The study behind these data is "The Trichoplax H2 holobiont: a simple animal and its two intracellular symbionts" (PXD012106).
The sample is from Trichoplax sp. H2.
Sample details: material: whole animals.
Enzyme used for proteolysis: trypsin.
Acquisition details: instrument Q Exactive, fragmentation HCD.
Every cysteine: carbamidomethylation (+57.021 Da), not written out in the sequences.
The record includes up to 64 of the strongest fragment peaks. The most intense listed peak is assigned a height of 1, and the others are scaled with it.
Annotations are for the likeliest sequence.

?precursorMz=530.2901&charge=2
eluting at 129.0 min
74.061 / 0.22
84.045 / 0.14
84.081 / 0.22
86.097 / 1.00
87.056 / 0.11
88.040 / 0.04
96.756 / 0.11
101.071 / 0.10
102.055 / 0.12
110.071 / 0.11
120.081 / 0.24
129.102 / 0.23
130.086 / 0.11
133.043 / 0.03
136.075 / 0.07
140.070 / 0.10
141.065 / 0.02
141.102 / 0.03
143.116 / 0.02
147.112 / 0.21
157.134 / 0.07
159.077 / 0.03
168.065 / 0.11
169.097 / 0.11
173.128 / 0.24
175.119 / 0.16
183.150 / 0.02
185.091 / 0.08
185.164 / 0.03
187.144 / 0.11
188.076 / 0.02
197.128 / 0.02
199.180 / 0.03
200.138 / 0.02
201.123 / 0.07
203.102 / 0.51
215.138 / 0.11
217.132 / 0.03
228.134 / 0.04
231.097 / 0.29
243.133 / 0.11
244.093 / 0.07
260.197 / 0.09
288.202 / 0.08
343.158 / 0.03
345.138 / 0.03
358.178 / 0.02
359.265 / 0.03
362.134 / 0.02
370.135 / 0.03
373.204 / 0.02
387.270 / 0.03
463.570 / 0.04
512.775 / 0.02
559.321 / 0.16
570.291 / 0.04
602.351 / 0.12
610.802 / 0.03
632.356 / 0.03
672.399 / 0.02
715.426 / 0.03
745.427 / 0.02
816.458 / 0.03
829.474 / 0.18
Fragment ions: 86.10 imm. L/I, 203.10 a(2), 231.10 b(2), 129.10 y(1)-H2O, 84.08 imm. K-NH3, 74.06 a(1), 147.11 y(1), 829.47 y(7), 84.05 imm. E-H2O, 102.06 imm. E, 602.35 y(5), 130.09 y(1)-NH3, 87.06 imm. N, 101.07 imm. Q, 260.20 y(2), 244.09 int. EN, 228.13 int. NL, 88.04 imm. D, 359.27 y(3), 715.43 y(6), 345.14 b(3), 343.16 int. NLD, 200.14 int. NL-CO
Match: TENLDQVLK
Assignment confidence: 0.99
PTMs: none
Monoisotopic mass: 1058.5608 Da
Intensity explained: 59%
Backbone bonds with an ion: 6 of 8
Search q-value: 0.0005
Protein: 15-oxoprostaglandin 13-reductase (TRIADDRAFT_19171, B3RL05)
Protein positions: 202-210
Precursor neutral mass: 1058.566 Da
Order taken from the database: T1-E2, D5-Q6